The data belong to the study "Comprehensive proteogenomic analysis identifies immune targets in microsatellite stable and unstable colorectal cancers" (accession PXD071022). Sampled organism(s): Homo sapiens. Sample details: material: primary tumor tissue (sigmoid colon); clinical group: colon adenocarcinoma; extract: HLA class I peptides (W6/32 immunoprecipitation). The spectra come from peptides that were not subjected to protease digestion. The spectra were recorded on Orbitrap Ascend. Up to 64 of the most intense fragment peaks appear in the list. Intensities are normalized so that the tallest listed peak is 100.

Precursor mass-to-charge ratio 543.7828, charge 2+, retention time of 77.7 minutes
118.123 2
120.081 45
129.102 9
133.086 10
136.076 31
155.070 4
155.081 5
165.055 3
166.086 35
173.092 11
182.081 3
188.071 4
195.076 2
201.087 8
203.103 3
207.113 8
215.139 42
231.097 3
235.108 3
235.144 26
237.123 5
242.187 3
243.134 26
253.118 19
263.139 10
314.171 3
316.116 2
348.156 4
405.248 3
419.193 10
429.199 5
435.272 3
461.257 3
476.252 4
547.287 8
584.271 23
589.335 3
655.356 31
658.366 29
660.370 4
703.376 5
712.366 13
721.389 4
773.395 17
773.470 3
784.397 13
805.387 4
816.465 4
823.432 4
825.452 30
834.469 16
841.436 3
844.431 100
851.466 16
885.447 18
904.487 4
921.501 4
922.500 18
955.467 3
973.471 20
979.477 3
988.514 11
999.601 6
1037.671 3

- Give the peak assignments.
  658.366 y5
773.395 y6 +D
844.431 y7 +A
973.471 y8 +E
243.134 b2 +LE
314.171 b3 +A
429.199 b4 +D
955.467 y8-18
215.139 a2
316.116 internal EAD

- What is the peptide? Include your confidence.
  LEADLPRSW (firm)
Likely interfering peptide: VYLKPSYAF [z=2] - y1 166.086, y2 237.123, b2 263.139, y5 584.271, y6 712.366, y7 825.452, b7 851.466, b8 922.500, y8 988.514